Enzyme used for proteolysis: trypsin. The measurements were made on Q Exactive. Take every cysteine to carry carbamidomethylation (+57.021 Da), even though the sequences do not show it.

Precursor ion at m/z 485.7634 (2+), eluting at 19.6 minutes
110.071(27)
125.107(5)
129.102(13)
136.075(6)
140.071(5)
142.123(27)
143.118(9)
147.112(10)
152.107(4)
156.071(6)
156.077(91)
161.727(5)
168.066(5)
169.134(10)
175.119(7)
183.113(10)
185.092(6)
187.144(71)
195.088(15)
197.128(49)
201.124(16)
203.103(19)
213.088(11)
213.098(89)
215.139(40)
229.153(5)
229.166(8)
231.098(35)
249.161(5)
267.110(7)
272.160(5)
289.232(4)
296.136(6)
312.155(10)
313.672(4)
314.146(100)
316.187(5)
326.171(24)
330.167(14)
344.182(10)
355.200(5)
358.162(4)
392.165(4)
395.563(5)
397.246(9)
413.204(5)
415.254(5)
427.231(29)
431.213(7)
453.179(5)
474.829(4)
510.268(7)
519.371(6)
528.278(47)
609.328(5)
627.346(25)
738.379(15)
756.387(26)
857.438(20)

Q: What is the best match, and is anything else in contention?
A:
1. ITEVTLTGH | high

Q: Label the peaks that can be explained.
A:
m/z 156.077: y1
m/z 213.098: y2
m/z 314.146: y3
m/z 427.231: y4
m/z 528.278: y5
m/z 627.346: y6
m/z 756.387: y7
m/z 857.438: y8
m/z 215.139: b2
m/z 344.182: b3
m/z 195.088: y2-H2O
m/z 296.136: y3-H2O
m/z 510.268: y5-H2O
m/z 738.379: y7-H2O
m/z 197.128: b2-H2O
m/z 326.171: b3-H2O
m/z 187.144: a2
m/z 316.187: a3
m/z 183.113: int(VT-H2O)
m/z 201.124: int(VT)
m/z 203.103: int(TE-CO)
m/z 213.088: int(TE-H2O)
m/z 231.098: int(TE)
m/z 272.160: int(LTG)
m/z 312.155: int(TEV-H2O)
m/z 330.167: int(TEV)
m/z 415.254: int(VTLT)
m/z 431.213: int(TEVT)
m/z 110.071: H immonium

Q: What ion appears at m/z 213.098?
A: The ion y2 gives the peak at m/z 213.098; it corresponds to the last 2 residues (GH), charge 1+.

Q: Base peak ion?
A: The signal at m/z 314.146 is annotated y3: the last 3 residues (TGH), charge 1+.